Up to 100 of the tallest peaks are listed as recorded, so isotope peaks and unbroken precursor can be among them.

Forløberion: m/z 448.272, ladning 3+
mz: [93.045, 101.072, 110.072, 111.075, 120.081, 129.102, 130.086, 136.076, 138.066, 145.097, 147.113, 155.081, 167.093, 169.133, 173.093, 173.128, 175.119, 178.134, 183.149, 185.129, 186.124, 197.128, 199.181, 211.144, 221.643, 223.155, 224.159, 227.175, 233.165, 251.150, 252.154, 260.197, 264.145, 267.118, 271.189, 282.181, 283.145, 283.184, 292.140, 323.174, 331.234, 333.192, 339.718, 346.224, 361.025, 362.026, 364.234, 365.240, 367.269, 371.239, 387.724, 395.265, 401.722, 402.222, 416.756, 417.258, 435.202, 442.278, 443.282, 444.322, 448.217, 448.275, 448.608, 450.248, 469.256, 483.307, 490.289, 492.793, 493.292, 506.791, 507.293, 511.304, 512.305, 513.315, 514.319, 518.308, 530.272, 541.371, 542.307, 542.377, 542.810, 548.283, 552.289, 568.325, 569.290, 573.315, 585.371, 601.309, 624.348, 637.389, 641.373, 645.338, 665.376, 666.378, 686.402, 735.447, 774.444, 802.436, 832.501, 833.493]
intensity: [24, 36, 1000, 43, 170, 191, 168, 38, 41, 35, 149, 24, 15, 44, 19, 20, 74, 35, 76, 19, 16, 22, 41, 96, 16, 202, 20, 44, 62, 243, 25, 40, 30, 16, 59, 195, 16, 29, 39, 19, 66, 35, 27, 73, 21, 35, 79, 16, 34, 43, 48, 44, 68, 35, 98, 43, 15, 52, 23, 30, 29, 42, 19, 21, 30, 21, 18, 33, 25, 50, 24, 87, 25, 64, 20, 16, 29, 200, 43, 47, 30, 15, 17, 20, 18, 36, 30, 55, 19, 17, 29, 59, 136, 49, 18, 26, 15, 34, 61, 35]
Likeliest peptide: HLLFPGHPLALK
Match confidence: 99%
Elemental formula: C66H103N17O13
Calculated mass: 1341.7921 Da
Intensity explained: 76%
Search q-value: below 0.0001
Species: Myxococcus xanthus
Measured neutral mass: 1341.794 Da
Order not shown by the fragments: H1-L2
Fragment matches: 110.07 is imm(H), 111.08 is imm(H)+i, 120.08 is imm(F), 129.10 is y1-H2O, 130.09 is y1-NH3, 147.11 is y1, 155.08 is int. PG, 183.15 is int. PL-CO, 185.13 is int. LA, 199.18 is int. LL-CO, 211.14 is int. PL, 223.16 is a2, 224.16 is a2+i, 227.18 is int. LL, 251.15 is b2, 252.15 is b2+i, 260.20 is y2, 271.19 is y5^2, 282.18 is int. PLA, 283.18 is int. PLA+i, 292.14 is int. PGH, 331.23 is y3, 333.19 is b6^2, 339.72 is y6^2, 346.22 is b3-H2O, 364.23 is b3, 365.24 is b3+i, 395.27 is int. PLAL, 401.72 is b7^2, 402.22 is b7^2+i, 416.76 is y8^2, 417.26 is y8^2+i, 444.32 is y4, 448.28 is precursor^3, 448.61 is precursor^3+i, 450.25 is b8^2, 483.31 is a4, 490.29 is y9^2, 506.79 is b9^2, 507.29 is b9^2+i, 511.30 is b4, 512.31 is b4+i, 541.37 is y5, 542.31 is b10^2, 542.38 is y5+i, 542.81 is b10^2+i, 573.32 is int. PGHPLA, 665.38 is b6, 666.38 is b6+i, 735.45 is y7, 774.44 is a7, 802.44 is b7, 832.50 is y8
Looks chimeric with: RFPEAVPLMER, charge 3, m/z 448.91; its peaks: 175.12 is y1, 435.20 is y3, 530.27 is b4, 548.28 is y4, 601.31 is b5, 645.34 is y5

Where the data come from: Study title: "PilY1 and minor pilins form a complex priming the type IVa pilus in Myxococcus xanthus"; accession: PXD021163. Derived from Myxococcus xanthus DK 1622. Sample details: strain: DK1622 derivative. Cleavage enzyme: trypsin. The mass spectrometer was Q Exactive.